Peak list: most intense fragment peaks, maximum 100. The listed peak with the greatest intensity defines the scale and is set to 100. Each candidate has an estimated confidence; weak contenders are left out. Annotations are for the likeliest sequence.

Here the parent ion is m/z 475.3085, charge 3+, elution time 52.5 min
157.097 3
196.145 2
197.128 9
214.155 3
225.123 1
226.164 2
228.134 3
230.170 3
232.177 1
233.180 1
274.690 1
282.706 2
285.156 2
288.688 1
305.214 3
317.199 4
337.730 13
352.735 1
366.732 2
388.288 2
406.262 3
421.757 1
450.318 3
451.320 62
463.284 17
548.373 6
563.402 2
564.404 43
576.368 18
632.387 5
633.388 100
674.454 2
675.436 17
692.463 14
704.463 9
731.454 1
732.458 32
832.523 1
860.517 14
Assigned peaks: y1 (451.320); y1++ (226.164); y2 (564.404); y2++ (282.706); y3 (692.463); b1 (406.262); b2 (463.284); b3 (576.368); b4 (633.388); b5 (732.458); b6 (860.517); y3-H2O (674.454); y3-NH3 (675.436); a3 (548.373); a5 (704.463); a6 (832.523); GV internal (157.097); VQ internal (228.134); GVQ internal (285.156); whole tag (305.214)
Likeliest peptide: [+304.2071]-TGIGVQLK[+304.2071] (0.99)
Modifications: a TMTpro tag on the N-terminus and a TMTpro tag on K8; Molecular formula: C52[13C]14H116N12[15N]4O17; Theoretical neutral mass: 1422.9055 Da; Mass error: -1.3 ppm; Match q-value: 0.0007; Protein match: Prolow-density lipoprotein receptor-related protein 1 (Lrp1, Q91ZX7); Position in protein: 2137-2144; Organism: Mus musculus; Observed mass: 1422.904 Da; Stretches of unproven order: none

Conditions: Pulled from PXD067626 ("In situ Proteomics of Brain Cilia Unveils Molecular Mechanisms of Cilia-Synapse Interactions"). The sample originates from Mus musculus. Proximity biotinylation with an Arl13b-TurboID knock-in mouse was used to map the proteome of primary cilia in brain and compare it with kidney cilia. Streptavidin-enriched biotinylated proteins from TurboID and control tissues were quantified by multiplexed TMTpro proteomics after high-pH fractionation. Conditions of this sample: extract: streptavidin-enriched biotinylated proteins; fraction: fraction 10. The protein sample was treated with trypsin for digestion. Fragment ions were generated by HCD.